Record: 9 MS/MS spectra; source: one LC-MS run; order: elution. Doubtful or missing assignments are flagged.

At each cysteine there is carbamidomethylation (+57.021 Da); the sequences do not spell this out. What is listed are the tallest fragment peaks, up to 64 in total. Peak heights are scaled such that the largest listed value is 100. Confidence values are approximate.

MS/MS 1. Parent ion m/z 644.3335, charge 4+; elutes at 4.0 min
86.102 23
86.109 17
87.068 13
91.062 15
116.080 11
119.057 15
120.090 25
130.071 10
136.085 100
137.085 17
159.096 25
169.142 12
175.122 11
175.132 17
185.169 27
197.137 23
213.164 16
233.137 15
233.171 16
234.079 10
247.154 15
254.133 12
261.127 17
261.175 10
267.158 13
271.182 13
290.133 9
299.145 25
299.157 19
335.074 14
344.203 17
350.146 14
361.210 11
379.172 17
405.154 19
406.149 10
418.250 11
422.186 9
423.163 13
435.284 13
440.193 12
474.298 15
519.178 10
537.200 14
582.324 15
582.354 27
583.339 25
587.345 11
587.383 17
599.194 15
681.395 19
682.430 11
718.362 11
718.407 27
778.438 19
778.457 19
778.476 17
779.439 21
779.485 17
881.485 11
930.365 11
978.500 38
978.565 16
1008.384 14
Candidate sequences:
  IVIFVEHTSNDLNNPYMLLWR 0.90
Formula: C119H180N30O32S
Mass error: -2.0 ppm
Precursor neutral mass: 2573.305 Da
Assignments: 175.122 y1 | 361.210 y2 | 474.298 y3 | 587.383 y4 | 718.407 y5 | 881.485 y6 | 978.500 y7 | 213.164 b2 | 185.169 a2 | 159.096 W immonium

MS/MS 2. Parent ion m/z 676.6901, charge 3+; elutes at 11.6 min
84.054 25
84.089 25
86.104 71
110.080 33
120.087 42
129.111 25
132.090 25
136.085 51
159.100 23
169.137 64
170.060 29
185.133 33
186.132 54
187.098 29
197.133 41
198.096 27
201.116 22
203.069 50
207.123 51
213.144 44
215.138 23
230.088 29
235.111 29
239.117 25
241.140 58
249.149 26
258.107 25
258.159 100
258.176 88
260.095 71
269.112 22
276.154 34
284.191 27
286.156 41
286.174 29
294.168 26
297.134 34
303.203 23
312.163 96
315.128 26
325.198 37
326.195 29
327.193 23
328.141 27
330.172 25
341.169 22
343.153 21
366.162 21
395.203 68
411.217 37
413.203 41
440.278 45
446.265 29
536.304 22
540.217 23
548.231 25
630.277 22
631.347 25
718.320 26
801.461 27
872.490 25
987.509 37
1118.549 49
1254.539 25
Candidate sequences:
  WVVPVDTIMDATFIHGVK 0.90
Formula: C95H146N22O25S
Mass error: -3.2 ppm
Precursor neutral mass: 2027.048 Da
Assignments: 303.203 y3 | 440.278 y4 | 801.461 y7 | 872.490 y8 | 987.509 y9 | 1118.549 y10 | 286.156 b2 | 286.174 y3-NH3 | 536.304 y5-NH3 | 258.159 a2

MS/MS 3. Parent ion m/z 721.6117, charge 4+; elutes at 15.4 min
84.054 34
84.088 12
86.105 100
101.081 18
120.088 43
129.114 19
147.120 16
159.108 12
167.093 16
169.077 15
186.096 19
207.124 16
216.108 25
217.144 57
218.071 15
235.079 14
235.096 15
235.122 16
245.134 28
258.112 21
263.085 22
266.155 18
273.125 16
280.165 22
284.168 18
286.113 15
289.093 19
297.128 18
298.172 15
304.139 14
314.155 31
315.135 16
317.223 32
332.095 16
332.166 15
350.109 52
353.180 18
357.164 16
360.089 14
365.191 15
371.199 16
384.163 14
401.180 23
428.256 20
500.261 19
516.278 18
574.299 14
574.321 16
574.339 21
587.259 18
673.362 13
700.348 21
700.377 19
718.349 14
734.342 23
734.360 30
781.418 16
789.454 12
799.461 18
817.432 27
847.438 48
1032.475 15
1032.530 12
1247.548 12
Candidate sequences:
  LPSVSFSVISM(ox)DLPFSQGQICGAEGIK 0.90
Formula: C127H203N31O41S2
Mass error: -0.6 ppm
Precursor neutral mass: 2882.418 Da
Assignments: 317.223 y3 | 159.108 y3 2+ | 574.321 y6 | 734.342 y7 | 847.438 y8 | 1032.530 y10 | 1247.548 y12 | 298.172 b3 | 718.349 b7 | 817.432 b8 | 428.256 y4-H2O | 500.261 y5-NH3 | 280.165 b3-H2O | 700.377 b7-H2O | 799.461 b8-H2O | 289.093 CGA internal | 401.180 SQGQ internal

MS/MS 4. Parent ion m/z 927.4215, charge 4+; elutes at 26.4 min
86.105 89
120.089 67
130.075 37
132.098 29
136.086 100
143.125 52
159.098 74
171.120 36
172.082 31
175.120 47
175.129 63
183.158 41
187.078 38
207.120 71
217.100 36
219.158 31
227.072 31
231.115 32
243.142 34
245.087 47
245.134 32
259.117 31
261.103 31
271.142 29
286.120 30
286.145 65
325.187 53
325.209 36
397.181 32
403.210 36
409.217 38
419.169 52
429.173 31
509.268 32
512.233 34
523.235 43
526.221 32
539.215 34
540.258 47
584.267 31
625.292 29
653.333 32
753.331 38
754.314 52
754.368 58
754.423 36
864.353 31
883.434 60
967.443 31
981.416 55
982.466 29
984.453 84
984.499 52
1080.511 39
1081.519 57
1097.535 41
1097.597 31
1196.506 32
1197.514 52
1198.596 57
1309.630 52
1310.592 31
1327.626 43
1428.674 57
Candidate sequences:
  ADYLFNNGVHSWSFTNPLNTTETITETLHNNR 0.90
Formula: C163H240N46O54
Mass error: -23.7 ppm
Precursor neutral mass: 3705.657 Da
Assignments: 175.120 y1 | 403.210 y3 | 540.258 y4 | 653.333 y5 | 754.423 y6 | 883.434 y7 | 984.499 y8 | 1097.597 y9 | 1198.596 y10 | 1327.626 y11 | 1428.674 y12 | 187.078 b2 | 523.235 y4-NH3 | 967.443 y8-NH3 | 1080.511 y9-NH3 | 1309.630 y11-H2O | 1310.592 y11-NH3 | 271.142 NGV internal | 286.120 NNG internal | 325.187 NPL internal

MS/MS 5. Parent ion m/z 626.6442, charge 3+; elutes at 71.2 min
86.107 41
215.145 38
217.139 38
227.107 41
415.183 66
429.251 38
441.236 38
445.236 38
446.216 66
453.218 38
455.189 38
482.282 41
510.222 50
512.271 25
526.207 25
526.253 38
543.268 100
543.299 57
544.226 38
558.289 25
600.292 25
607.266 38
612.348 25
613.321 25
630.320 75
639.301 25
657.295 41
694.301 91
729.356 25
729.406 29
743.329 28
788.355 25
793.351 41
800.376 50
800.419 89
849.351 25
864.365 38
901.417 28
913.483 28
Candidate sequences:
  DDLAEIMLLAVSPGMM(ox)R 0.55
  DDLAEIMLLAVSPGM(ox)MR 0.40
Precursor neutral mass: 1876.911 Da
Assignments for the leading candidate: 227.107 y3 2+ | 510.222 y4 | 607.266 y5 | 694.301 y6 | 793.351 y7 | 512.271 y14 3+ | 415.183 b4 | 544.226 b5 | 657.295 b6 | 788.355 b7 | 901.417 b8 | 446.216 y4-CH4SO | 543.268 y5-CH4SO | 800.419 y8-CH4SO | 913.483 y9-CH4SO | 526.207 b5-H2O | 639.301 b6-H2O | 429.251 MLLA internal

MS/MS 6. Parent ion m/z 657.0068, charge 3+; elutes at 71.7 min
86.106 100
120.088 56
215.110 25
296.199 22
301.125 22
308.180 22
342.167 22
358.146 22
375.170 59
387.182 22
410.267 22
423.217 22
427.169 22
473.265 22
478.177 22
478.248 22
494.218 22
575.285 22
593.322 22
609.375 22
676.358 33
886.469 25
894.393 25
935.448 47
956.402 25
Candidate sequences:
  M(ox)NLLSLFAGAGGLDLGFEK 0.90
Formula: C89H141N21O27S
Mass error: -2.1 ppm
Precursor neutral mass: 1967.999 Da
Assignments: 423.217 y3 | 593.322 y5 | 935.448 y9 | 375.170 b3 | 575.285 b5 | 358.146 b3-NH3

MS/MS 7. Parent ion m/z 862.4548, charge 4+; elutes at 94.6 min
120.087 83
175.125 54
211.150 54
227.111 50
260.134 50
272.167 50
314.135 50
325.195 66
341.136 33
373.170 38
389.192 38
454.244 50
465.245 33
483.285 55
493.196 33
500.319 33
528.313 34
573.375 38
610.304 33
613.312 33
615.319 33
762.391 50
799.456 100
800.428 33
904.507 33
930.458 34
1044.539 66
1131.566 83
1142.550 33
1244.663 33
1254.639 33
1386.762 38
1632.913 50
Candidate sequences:
  FPLGISFPAGSGLVAFAAVTGTMPLNMPESVLVR 0.90
Formula: C159H252N38O43S2
Mass error: -7.0 ppm
Precursor neutral mass: 3445.790 Da
Assignments: 175.125 y1 | 573.375 y5 | 799.456 y7 | 1044.539 y9 | 1254.639 y11 | 528.313 b5 | 615.319 b6 | 762.391 b7 | 1131.566 b12 | 1244.663 b13 | 1632.913 b17 | 227.111 b2-H2O | 500.319 a5 | 314.135 PES internal

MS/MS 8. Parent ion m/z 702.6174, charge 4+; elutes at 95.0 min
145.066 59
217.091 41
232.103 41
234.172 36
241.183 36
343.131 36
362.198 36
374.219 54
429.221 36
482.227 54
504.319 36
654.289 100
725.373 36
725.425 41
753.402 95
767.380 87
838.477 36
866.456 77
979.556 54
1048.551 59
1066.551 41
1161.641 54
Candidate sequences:
  SGSEFLPLYLHEIISIAAVIGDDYGK 0.60
Precursor neutral mass: 2806.440 Da
Assignments: 482.227 y4 | 654.289 y6 | 767.380 y7 | 866.456 y8 | 145.066 b2 | 232.103 b3 | 343.131 b4-H2O | 374.219 PLY internal

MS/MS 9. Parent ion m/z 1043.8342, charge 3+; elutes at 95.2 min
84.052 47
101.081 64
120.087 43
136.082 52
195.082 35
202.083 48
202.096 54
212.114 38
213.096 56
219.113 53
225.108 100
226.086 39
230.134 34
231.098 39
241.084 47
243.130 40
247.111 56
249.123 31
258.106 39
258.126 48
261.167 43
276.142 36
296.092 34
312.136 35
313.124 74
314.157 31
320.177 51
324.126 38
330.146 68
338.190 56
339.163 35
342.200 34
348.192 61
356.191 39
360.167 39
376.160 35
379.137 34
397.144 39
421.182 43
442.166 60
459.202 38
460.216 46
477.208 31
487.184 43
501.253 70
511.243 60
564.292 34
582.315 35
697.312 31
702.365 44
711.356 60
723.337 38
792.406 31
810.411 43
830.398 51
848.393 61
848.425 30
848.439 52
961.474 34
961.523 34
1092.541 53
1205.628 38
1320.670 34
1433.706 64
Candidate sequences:
  SNQEYTFQTEINQLLDLMIHSLYSNK 0.90
Formula: C138H213N35O46S
Mass error: -10.1 ppm
Precursor neutral mass: 3128.481 Da
Assignments: 348.192 y3 | 511.243 y4 | 711.356 y6 | 356.191 y6 2+ | 848.425 y7 | 961.523 y8 | 1092.541 y9 | 1205.628 y10 | 1320.670 y11 | 1433.706 y12 | 202.083 b2 | 330.146 b3 | 830.398 y7-H2O | 312.136 b3-H2O | 313.124 b3-NH3 | 442.166 b4-NH3 | 342.200 LLD internal | 501.253 HSLY internal

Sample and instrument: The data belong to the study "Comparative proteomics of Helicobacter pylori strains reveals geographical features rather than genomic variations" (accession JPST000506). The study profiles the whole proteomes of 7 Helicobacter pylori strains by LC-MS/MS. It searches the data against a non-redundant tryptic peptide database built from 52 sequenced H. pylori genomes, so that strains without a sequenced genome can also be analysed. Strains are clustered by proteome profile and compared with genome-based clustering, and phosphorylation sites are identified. The sample: organism: Helicobacter pylori. Proteins were proteolysed with trypsin.